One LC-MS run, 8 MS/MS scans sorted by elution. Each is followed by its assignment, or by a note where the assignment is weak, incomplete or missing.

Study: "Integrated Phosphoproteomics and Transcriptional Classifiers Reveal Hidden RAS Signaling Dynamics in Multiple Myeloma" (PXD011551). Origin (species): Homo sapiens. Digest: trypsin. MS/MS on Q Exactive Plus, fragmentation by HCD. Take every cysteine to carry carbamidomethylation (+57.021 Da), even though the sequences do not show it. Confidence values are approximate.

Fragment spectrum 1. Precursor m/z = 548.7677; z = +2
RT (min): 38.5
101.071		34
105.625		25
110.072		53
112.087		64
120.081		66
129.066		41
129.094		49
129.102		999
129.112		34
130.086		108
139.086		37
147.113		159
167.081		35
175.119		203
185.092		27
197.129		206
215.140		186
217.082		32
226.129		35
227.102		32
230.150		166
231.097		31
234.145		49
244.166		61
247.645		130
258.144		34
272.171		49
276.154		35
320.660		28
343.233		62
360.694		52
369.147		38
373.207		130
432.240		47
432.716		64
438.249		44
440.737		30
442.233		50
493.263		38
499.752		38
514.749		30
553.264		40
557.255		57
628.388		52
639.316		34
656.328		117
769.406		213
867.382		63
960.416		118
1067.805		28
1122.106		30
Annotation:
- y1-H2O, 129.102
- y1-NH3, 130.086
- y1, 147.113
- b2, 230.150
- y2-H2O, 258.144
- y2, 276.154
- b3, 343.233
- y3, 373.207
- y4-H3PO4, 442.233
- y5-H3PO4, 557.255
- y6-H3PO4, 656.328
- y7-H3PO4, 769.406
- y7, 867.382
Rank 1: TKIVDS(ph)PEK - high, 99%
Backbone bonds with an ion: 5 of 8
Protein: Kinetochore protein Nuf2 (NUF2, Q9BZD4)
Order taken from the database: T1-K2, V4-S6

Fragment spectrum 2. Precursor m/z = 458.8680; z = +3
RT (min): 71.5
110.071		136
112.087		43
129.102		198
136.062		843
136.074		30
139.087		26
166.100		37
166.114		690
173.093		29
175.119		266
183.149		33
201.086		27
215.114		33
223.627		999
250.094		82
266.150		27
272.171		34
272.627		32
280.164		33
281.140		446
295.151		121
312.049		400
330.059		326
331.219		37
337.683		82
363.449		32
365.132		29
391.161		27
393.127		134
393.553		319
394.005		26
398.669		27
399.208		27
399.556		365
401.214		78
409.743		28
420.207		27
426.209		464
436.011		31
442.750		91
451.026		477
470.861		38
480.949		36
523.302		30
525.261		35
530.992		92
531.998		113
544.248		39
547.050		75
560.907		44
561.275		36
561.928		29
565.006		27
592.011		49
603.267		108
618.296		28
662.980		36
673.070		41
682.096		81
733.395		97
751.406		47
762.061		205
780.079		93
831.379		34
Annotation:
- immonium R-NH3, 112.087
- y2++, 166.114
- y1, 175.119
- y3-NH3++, 215.114
- y3++, 223.627
- y4-NH3++, 272.627
- y4++, 281.140
- y2, 331.219
- prec-H3PO4+++, 426.209
- y4-NH3, 544.248
- y4, 561.275
Rank 1: (ac)-FS(ph)WLGTDDRR - low, 60%

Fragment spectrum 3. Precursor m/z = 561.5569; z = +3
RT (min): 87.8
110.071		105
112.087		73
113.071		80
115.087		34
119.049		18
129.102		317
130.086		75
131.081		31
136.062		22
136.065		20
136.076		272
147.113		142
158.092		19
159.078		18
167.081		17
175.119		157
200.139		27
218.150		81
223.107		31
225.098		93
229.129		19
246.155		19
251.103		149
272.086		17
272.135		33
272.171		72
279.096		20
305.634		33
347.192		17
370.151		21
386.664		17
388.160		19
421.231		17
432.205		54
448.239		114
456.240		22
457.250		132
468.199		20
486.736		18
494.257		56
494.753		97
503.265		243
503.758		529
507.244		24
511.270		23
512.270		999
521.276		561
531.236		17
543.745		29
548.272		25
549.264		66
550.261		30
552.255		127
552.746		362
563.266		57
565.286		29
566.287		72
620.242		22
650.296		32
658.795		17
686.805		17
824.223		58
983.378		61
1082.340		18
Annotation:
- immonium H, 110.071
- y1-H2O, 129.102
- y1-NH3, 130.086
- immonium Y, 136.076
- y1, 147.113
- y2-H2O, 200.139
- y2, 218.150
- a2, 223.107
- b2, 251.103
- y3, 347.192
- b3-H2O, 370.151
- b3, 388.160
- y4, 448.239
- b8-H3PO4++, 468.199
- y5, 563.266
- b5-H2O, 620.242
- y6, 650.296
Rank 1: YSHSYLS(ph)DSDTEAK - medium, 80% or YSHS(ph)YLSDSDTEAK - very low, 15%
Localization is not certain.
Protein: Unconventional myosin-XVIIIa (MYO18A, Q92614)

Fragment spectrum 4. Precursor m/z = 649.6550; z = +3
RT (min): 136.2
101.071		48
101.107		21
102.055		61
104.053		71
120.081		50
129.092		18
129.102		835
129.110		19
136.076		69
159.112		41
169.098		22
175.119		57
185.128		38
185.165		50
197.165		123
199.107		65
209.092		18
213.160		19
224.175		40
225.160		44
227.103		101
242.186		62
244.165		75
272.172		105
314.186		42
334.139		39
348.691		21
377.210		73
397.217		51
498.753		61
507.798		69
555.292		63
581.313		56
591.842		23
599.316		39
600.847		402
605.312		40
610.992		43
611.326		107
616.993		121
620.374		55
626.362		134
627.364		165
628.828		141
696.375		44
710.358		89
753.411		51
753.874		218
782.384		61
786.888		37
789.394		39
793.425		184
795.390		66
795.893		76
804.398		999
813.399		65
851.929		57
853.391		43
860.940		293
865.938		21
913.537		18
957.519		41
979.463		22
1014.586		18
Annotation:
- immonium Q, 101.071
- a1, 101.107
- immonium E, 102.055
- immonium F, 120.081
- immonium Y, 136.076
- y1, 175.119
- b2-H2O, 224.175
- b2-NH3, 225.160
- b2, 242.186
- y2, 272.172
- y5++, 314.186
- y7-H3PO4++, 377.210
- y9-H3PO4++, 498.753
- y10-H3PO4++, 555.292
- prec-H3PO4+++, 616.993
- y5, 627.364
- y11-H3PO4++, 628.828
- y12-H3PO4++, 710.358
- y7-H3PO4, 753.411
- y13-H3PO4++, 753.874
- b14-H3PO4++, 789.394
- y14-H3PO4++, 804.398
- y14++, 853.391
- y15-H3PO4++, 860.940
Rank 1: KITSYFLNEGS(ph)QARPR - high, 99%
Backbone bonds with an ion: 4 of 15
Protein: Ribonuclease H2 subunit A (RNASEH2A, O75792)
Order taken from the database: K1-I2, T3-S11, Q12-R14

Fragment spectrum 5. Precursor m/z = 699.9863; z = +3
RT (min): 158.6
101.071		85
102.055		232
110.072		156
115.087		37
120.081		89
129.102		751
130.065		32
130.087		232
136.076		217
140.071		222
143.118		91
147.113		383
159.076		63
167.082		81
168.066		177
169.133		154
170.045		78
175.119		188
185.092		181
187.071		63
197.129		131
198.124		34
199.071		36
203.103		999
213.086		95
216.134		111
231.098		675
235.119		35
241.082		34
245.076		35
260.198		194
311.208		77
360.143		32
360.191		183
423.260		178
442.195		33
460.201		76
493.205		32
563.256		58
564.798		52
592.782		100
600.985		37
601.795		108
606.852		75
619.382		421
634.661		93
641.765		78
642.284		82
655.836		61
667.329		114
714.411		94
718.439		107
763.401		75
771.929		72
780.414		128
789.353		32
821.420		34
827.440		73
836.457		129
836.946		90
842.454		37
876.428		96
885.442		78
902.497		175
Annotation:
- immonium E, 102.055
- y1-H2O, 129.102
- y1-NH3, 130.087
- immonium Y, 136.076
- y1, 147.113
- int(VP-CO), 169.133
- int(VP), 197.129
- int(SK-H2O), 198.124
- a2, 203.103
- b2-H2O, 213.086
- int(SK), 216.134
- b2, 231.098
- int(ED), 245.076
- y2, 260.198
- b3, 360.143
- int(PVY), 360.191
- y3, 423.260
- int(EDSK), 460.201
- y5, 619.382
- b11-H3PO4++, 641.765
- y11-H3PO4++, 655.836
- prec-H3PO4+++, 667.329
- y13-H3PO4++, 763.401
- b14-H3PO4++, 789.353
- y15-H3PO4++, 885.442
- y8-H3PO4, 902.497
Rank 1: TEEDSKS(ph)IKS(ph)DVPVYLK - medium, 80% or TEEDS(ph)KSIKS(ph)DVPVYLK - very low, 15%
Localization is not certain.
Protein: Centrosomal protein of 170 kDa (CEP170, Q5SW79)

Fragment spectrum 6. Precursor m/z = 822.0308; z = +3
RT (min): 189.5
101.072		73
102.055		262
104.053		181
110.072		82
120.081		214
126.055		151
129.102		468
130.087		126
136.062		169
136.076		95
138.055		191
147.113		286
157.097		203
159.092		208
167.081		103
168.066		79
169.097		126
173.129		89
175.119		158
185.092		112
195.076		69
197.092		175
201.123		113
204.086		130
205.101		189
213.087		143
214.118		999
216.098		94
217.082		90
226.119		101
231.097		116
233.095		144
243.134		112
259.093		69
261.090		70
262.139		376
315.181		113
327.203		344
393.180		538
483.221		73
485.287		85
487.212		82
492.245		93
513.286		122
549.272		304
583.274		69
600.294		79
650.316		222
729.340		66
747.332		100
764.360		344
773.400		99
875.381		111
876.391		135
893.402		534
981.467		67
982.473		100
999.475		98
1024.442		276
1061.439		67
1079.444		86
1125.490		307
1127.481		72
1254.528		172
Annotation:
- immonium E, 102.055
- immonium M, 104.053
- y1-H2O, 129.102
- y1-NH3, 130.087
- y1, 147.113
- int(GV), 157.097
- immonium W, 159.092
- int(SL-CO), 173.129
- y3++, 197.092
- int(SL), 201.123
- int(TM-CO), 205.101
- int(ET-H2O), 213.087
- b2, 214.118
- int(NT), 216.098
- int(ET), 231.097
- int(TM), 233.095
- int(LE), 243.134
- int(ME), 261.090
- y2, 262.139
- int(WK), 315.181
- b3, 327.203
- y3, 393.180
- a4, 485.287
- y4, 492.245
- b4, 513.286
- y5, 549.272
- y6, 650.316
- y7-NH3, 747.332
- y7, 764.360
- y8, 893.402
- y9, 1024.442
- y10, 1125.490
- y11, 1254.528
Rank 1: VNLWKS(ph)DSSLETMENTGVMDK - very low, 35% or VNLWKSDS(ph)SLETMENTGVMDK - very low, 35% or VNLWKSDSS(ph)LETMENTGVMDK - very low, 25%
Localization is not certain.
Protein: Phosphatidylinositide phosphatase SAC2 (INPP5F, Q9Y2H2)

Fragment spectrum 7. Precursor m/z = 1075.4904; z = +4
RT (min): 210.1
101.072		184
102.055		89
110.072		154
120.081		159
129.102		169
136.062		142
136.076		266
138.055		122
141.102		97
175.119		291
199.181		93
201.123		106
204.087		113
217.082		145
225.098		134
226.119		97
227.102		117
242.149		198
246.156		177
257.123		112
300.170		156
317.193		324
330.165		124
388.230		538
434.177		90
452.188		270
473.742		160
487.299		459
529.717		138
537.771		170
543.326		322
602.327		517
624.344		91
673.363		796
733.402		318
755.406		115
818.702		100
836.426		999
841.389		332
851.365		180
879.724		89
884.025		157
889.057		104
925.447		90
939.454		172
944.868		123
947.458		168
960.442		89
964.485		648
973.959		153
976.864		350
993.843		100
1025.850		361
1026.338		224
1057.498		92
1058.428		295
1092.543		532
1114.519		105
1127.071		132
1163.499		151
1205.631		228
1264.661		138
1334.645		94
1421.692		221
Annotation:
- immonium E, 102.055
- y1, 175.119
- b2, 300.170
- y5, 543.326
- y13++, 733.402
- y7, 755.406
- y20++, 1127.071
Rank 1: LWTLS(ph)ANDMEDDSM(ox)DLIDSDELLDPEDLKKPDPASLR - very low, 25% or LWT(ph)LSANDMEDDSM(ox)DLIDSDELLDPEDLKKPDPASLR - very low, 15% or LWTLSANDM(ox)EDDS(ph)MDLIDSDELLDPEDLKKPDPASLR - very low, 10% or LWTLSANDMEDDS(ph)M(ox)DLIDSDELLDPEDLKKPDPASLR - very low, 10%
Localization is not certain.

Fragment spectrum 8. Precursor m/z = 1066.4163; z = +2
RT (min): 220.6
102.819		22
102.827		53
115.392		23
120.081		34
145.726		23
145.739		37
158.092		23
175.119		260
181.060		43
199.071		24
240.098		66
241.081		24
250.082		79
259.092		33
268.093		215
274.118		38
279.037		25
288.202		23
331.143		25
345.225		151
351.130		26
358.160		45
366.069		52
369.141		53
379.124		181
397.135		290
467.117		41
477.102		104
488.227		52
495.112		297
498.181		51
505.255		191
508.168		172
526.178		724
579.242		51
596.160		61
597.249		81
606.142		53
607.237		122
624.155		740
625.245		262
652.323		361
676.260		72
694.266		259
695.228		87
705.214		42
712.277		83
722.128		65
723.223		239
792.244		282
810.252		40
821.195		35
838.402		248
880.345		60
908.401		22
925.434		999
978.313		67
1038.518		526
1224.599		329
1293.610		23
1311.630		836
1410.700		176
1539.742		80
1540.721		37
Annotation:
- immonium F, 120.081
- y1-NH3, 158.092
- y1, 175.119
- b2-H3PO4, 199.071
- int(EE-H2O), 241.081
- int(EE), 259.092
- int(SW), 274.118
- b2-H2O, 279.037
- y2, 288.202
- int(CGL), 331.143
- y3, 345.225
- int(EEV), 358.160
- b3-H3PO4, 366.069
- y4-NH3, 488.227
- b4-H3PO4, 495.112
- y4, 505.255
- b5-H3PO4, 624.155
- y5, 652.323
- b5, 722.128
- b6-H3PO4, 723.223
- b7-H3PO4, 810.252
- b6, 821.195
- y6, 838.402
- y7-NH3, 908.401
- y7, 925.434
- y8, 1038.518
- y9, 1224.599
- y10-H2O, 1293.610
- y10, 1311.630
- y11, 1410.700
- y12, 1539.742
Rank 1: (ac)-SS(ph)S(ph)EEVSWISWFCGLR - low, 45% or (ac)-S(ph)SS(ph)EEVSWISWFCGLR - low, 40% or (ac)-S(ph)S(ph)SEEVSWISWFCGLR - very low, 15%
Localization is not certain.
Protein: Casein kinase II subunit beta (CSNK2B, P67870)